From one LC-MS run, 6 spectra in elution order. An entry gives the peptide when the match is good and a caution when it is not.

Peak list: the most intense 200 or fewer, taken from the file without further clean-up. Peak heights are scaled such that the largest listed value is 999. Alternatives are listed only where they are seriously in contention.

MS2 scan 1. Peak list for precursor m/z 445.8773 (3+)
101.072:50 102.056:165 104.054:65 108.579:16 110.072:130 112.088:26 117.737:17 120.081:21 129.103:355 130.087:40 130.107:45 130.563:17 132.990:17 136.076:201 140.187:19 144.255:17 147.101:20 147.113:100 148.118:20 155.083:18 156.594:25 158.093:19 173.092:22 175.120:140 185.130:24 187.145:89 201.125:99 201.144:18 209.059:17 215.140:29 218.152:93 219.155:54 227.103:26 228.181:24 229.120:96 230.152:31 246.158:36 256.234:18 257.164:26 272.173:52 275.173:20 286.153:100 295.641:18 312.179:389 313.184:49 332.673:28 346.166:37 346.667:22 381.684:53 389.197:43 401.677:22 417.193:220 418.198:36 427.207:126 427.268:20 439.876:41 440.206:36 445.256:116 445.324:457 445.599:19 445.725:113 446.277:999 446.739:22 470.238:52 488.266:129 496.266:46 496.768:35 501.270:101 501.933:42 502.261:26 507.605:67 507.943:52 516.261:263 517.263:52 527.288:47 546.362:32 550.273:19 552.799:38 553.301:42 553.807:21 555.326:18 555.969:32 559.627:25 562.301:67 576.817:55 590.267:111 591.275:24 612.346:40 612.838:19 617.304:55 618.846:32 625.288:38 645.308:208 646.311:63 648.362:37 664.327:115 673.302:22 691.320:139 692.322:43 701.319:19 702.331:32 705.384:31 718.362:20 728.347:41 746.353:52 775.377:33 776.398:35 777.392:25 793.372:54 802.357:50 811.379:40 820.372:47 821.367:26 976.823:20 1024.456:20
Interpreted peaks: 312.179 [y2] | 516.261 [b4] | 417.193 [b3] | 645.308 [b5] | 136.076 [imm(Y)] | 102.056 [imm(E)] | 175.120 [y1] | 691.320 [y5] | 110.072 [imm(H)] | 488.266 [a4] | 427.207 [y3] | 590.267 [y4] | 286.153 [b2] | 201.125 [int(VE-CO)] | 229.120 [int(VE)] | 104.054 [imm(M)] | 646.311 [b5 isotope] | 517.263 [b4 isotope] | 746.353 [b6] | 802.357 [y6-H2O] | 313.184 [y2 isotope] | 820.372 [y6] | 692.322 [y5 isotope] | 389.197 [a3] | 439.876 [prec-H2O 3+] | 728.347 [b6-H2O] | 346.166 [y5 2+] | 418.198 [b3 isotope] | 440.206 [prec-H2O 3+ isotope] | 112.088 [imm(R-NH3)] | 156.594 [y2 2+] | 591.275 [y4 isotope] | 346.667 [y5 2+ isotope] | 401.677 [y6-H2O 2+] | 673.302 [y5-H2O] | 1024.456 [b8] | 718.362 [a6] | 158.093 [y1-NH3] | 295.641 [y4 2+]
Top candidate: REMVETYDHR [0.99]
Molecular formula: C55H86N18O19S | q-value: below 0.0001 | Organism: Acididesulfobacillus acetoxydans | Measured neutral mass: 1334.610 Da | Order taken from the database: R1-E2

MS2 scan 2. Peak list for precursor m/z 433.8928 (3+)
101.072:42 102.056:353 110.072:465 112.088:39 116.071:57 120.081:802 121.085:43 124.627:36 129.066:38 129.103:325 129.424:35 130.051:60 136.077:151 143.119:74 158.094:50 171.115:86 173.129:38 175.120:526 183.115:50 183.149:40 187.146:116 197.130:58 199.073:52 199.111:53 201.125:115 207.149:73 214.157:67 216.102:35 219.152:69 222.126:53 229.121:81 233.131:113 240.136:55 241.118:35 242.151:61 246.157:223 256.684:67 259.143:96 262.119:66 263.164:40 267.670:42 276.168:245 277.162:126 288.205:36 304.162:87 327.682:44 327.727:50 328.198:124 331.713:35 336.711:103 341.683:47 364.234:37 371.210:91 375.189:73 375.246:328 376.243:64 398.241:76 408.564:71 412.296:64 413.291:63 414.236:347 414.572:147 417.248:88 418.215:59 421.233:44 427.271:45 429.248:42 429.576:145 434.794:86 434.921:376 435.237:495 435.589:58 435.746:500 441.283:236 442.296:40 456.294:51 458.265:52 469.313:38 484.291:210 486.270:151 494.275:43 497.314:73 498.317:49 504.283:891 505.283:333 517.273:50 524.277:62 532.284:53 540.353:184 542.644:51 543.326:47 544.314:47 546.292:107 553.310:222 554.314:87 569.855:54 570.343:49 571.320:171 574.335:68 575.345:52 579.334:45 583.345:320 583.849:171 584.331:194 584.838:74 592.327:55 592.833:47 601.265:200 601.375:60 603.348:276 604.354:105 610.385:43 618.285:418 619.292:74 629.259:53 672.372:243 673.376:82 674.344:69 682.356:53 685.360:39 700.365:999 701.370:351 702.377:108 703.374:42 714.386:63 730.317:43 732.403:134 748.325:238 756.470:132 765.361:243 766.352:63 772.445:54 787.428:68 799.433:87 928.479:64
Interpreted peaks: 700.365 [b7] | 175.120 [y1] | 102.056 [imm(E)] | 701.370 [b7 isotope] | 136.077 [imm(Y)] | 702.377 [b7 2nd isotope] | 799.433 [b8] | 171.115 [b2] | 143.119 [a2] | 214.157 [a3] | 242.151 [b3] | 682.356 [b7-H2O] | 158.094 [y1-NH3] | 703.374 [b7 3rd isotope] | 112.088 [imm(R-NH3)]
Top candidate: LGAEEVTVYYR [0.80]
Measured neutral mass: 1298.657 Da

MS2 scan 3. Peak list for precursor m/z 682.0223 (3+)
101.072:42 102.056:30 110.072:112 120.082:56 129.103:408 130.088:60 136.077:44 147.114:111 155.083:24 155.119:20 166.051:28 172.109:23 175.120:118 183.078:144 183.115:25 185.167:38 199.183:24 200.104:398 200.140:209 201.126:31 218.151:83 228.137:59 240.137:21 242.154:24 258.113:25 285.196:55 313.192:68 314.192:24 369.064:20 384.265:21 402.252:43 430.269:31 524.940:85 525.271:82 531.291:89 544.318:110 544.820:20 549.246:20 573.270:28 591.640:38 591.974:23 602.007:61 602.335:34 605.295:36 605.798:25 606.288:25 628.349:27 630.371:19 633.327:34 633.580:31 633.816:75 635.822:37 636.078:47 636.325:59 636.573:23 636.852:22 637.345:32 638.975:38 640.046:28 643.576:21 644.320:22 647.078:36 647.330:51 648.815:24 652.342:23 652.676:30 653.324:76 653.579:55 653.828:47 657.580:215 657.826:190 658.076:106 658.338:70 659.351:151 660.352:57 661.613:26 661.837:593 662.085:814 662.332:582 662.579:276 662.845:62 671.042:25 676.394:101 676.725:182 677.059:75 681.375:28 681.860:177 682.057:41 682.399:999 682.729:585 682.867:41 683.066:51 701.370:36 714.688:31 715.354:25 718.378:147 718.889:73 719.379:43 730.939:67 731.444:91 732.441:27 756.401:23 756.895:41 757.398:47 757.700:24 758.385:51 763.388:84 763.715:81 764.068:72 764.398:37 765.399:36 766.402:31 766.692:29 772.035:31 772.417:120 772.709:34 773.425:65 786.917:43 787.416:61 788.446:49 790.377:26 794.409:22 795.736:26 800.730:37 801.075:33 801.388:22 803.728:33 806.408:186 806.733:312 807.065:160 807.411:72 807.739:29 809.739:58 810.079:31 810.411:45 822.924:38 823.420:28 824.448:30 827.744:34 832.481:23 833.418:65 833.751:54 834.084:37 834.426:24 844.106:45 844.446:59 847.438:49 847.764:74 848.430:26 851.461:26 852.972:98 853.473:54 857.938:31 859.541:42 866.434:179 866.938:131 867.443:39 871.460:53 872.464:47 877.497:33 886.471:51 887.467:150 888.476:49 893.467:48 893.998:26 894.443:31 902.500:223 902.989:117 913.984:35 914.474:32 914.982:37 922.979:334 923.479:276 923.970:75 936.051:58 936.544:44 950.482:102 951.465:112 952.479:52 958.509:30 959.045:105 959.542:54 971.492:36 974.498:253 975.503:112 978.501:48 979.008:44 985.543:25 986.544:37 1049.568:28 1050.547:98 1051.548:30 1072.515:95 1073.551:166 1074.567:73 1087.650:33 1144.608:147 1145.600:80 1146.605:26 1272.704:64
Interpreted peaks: 200.104 [b2] | 922.979 [y16 2+] | 923.479 [y16 2+ isotope] | 974.498 [y8] | 866.434 [y15 2+] | 1073.551 [y9] | 659.351 [y5] | 887.467 [y7] | 1144.608 [y10] | 183.078 [b2-NH3] | 866.938 [y15 2+ isotope] | 175.120 [y1] | 975.503 [y8 isotope] | 531.291 [y4] | 658.338 [y17 3+] | 313.192 [b3] | 1272.704 [y11] | 660.352 [y5 isotope] | 285.196 [a3] | 888.476 [y7 isotope] | 978.501 [y17-NH3 2+] | 757.398 [b14 2+] | 979.008 [y17-NH3 2+ isotope] | 402.252 [y3] | 101.072 [imm(Q)] | 756.895 [y13-NH3 2+] | 867.443 [y15 2+ 2nd isotope] | 822.924 [y14 2+] | 914.982 [y16-NH3 2+ isotope] | 701.370 [y12 2+] | 971.492 [b9] | 913.984 [y16-H2O 2+] | 914.474 [y16-NH3 2+] | 857.938 [y15-NH3 2+] | 102.056 [imm(E)] | 823.420 [y14 2+ isotope] | 628.349 [y11-NH3 2+] | 314.192 [b3 isotope] | 172.109 [a2] | 756.401 [y13-H2O 2+] | 636.852 [y11 2+]
Top candidate: AQLSDQEKAVSDLQENLR [0.99]
Molecular formula: C84H142N26O33 | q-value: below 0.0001 | Organism: Acididesulfobacillus acetoxydans | Measured neutral mass: 2043.045 Da | Order taken from the database: D5-Q6, D12-L13, N16-L17

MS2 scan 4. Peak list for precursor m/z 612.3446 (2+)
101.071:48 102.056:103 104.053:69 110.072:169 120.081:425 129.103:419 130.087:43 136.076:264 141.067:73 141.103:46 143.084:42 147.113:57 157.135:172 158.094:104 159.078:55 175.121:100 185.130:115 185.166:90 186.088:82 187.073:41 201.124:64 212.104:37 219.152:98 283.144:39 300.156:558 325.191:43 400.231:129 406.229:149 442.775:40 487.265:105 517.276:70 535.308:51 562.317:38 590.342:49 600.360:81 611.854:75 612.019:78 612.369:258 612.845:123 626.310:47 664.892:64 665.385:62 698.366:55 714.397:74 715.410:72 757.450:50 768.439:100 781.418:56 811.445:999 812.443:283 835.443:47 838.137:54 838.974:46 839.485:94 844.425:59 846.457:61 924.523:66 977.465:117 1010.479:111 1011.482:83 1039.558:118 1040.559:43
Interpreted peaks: 811.445 [y8] | 300.156 [b3] | 812.443 [y8 isotope] | 157.135 [a2] | 406.229 [y8 2+] | 400.231 [y4] | 1039.558 [y10] | 185.130 [b2] | 487.265 [y5] | 158.094 [y1-NH3] | 175.121 [y1] | 600.360 [y6] | 714.397 [y7] | 924.523 [y9] | 201.124 [int(LS)] | 325.191 [int(LPN)] | 1040.559 [y10 isotope] | 212.104 [int(PN)]
Top candidate: ALDLPNLSPGAR [0.99]
Molecular formula: C53H90N16O17 | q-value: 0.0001 | Organism: Acididesulfobacillus acetoxydans | Measured neutral mass: 1222.675 Da | Order taken from the database: A1-L2, P9-A11

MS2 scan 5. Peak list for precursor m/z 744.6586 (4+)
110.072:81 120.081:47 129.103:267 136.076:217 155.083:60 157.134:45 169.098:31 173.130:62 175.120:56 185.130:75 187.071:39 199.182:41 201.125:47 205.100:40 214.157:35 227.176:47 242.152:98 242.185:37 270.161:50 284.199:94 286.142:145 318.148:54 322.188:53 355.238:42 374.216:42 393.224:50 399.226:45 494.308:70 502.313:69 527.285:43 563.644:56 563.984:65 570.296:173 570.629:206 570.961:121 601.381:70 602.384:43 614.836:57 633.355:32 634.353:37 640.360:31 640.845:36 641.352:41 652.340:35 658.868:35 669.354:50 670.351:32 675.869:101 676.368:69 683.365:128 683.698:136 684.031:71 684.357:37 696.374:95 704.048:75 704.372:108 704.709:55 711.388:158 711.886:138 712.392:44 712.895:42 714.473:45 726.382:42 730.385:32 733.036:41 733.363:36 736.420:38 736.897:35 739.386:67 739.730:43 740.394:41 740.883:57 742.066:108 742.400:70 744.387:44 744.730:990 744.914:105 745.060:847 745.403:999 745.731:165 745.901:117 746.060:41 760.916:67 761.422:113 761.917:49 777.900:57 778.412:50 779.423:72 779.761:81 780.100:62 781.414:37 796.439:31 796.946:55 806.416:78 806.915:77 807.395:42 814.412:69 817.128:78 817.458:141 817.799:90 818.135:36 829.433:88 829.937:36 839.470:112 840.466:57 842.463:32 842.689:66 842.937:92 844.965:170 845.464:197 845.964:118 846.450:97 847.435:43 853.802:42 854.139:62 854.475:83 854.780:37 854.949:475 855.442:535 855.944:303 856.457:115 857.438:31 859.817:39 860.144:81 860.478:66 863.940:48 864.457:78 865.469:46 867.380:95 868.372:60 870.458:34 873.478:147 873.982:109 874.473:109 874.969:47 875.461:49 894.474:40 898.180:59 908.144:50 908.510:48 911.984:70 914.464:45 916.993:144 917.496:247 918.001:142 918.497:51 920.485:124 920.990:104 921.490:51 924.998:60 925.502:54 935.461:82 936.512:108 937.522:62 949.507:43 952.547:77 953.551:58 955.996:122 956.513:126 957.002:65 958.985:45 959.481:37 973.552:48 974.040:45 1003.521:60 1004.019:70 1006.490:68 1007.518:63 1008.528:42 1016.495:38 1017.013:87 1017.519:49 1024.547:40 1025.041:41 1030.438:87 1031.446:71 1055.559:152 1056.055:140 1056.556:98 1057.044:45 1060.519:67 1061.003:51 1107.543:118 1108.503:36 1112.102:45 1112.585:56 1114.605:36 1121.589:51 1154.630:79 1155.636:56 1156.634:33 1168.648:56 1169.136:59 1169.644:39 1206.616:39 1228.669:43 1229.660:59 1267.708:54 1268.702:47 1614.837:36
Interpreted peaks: 129.103 [y1-H2O] | 136.076 [imm(Y)] | 1055.559 [y18 2+] | 286.142 [b3] | 817.458 [y21 3+ isotope] | 1056.055 [y18 2+ isotope] | 956.513 [b17 2+] | 936.512 [y8] | 1056.556 [y18 2+ 2nd isotope] | 817.799 [y21 3+ 2nd isotope] | 860.144 [y22 3+ isotope] | 779.761 [y20 3+ isotope] | 110.072 [imm(H)] | 817.128 [y21 3+] | 704.048 [y18 3+] | 779.423 [y20 3+] | 494.308 [y4] | 860.478 [y22 3+ 2nd isotope] | 937.522 [y8 isotope] | 780.100 [y20 3+ 2nd isotope] | 1168.648 [y20 2+] | 399.226 [b4] | 1112.102 [y19 2+] | 527.285 [b5] | 949.507 [y16 2+] | 187.071 [b2] | 859.817 [y22 3+] | 736.420 [b7-NH3] | 781.414 [b14-NH3 2+] | 818.135 [y21 3+ 3rd isotope] | 633.355 [y16 3+] | 640.360 [b6]
Top candidate: ADVIQILLPDERQSAVYKAEIEPHLK [0.90]
Molecular formula: C134H219N35O41 | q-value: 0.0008 | Organism: Acididesulfobacillus acetoxydans | Measured neutral mass: 2974.605 Da | Order taken from the database: A1-D2, P9-D10, E11-Y17, A19-E22, P23-K26

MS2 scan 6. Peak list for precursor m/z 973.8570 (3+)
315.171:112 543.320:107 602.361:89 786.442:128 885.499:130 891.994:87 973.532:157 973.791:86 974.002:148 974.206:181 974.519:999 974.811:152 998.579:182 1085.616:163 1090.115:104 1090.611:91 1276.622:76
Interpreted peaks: 998.579 [b10] | 1085.616 [b11] | 885.499 [b9] | 786.442 [b8] | 315.171 [y3-H2O] | 543.320 [b11 2+] | 602.361 [y6] | 1276.622 [y11-H2O]
Top candidate: RAVITGMGVISPVGSSLEEFWTGLVEGK [0.60]
Measured neutral mass: 2918.549 Da

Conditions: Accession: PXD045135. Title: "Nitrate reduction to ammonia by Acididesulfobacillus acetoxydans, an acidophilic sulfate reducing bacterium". The sample under study is from Acididesulfobacillus acetoxydans. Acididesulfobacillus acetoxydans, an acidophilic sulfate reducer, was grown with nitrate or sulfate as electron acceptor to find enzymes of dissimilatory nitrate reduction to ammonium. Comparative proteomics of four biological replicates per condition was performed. Sample conditions: strain: DSM 29876; material: cells; medium: anoxic basal medium with glycerol and yeast extract; time: mid-exponential phase; treatment: sulfate as electron acceptor (20 mM sulfate). For digestion, trypsin was used. Spectra were recorded on Orbitrap Exploris 480 using HCD fragmentation.